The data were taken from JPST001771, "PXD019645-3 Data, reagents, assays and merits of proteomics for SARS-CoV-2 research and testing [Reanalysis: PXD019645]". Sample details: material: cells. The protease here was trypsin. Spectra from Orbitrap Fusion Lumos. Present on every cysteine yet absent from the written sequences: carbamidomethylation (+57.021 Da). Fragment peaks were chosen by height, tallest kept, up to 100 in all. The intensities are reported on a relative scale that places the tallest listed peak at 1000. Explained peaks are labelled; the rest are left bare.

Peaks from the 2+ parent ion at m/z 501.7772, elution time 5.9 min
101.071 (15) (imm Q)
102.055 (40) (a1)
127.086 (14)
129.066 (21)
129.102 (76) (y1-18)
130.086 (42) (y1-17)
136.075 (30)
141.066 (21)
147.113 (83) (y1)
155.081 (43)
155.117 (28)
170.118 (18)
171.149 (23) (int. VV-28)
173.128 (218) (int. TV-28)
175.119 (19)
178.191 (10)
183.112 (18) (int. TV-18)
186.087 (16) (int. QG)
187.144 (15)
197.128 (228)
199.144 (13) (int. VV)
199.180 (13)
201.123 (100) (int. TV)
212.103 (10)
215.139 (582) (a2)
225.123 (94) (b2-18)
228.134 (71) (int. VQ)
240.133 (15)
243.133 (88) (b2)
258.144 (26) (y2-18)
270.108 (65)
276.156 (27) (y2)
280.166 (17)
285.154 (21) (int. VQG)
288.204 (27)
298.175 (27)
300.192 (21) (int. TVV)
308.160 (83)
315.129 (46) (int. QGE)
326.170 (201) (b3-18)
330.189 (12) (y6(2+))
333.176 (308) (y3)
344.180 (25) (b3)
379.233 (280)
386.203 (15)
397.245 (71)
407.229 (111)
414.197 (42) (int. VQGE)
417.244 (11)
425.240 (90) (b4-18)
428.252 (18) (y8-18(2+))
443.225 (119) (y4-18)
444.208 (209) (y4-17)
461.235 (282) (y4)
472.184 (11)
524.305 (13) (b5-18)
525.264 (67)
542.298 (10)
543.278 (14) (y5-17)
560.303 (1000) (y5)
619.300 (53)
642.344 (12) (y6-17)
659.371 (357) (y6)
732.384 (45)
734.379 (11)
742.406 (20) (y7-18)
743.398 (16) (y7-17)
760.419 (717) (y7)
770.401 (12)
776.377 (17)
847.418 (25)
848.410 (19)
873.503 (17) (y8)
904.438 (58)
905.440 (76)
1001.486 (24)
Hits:
  ELTVVQGEK [firm, 99%]
Precursor mass error: +0.5 ppm; Observed mass: 1001.540 Da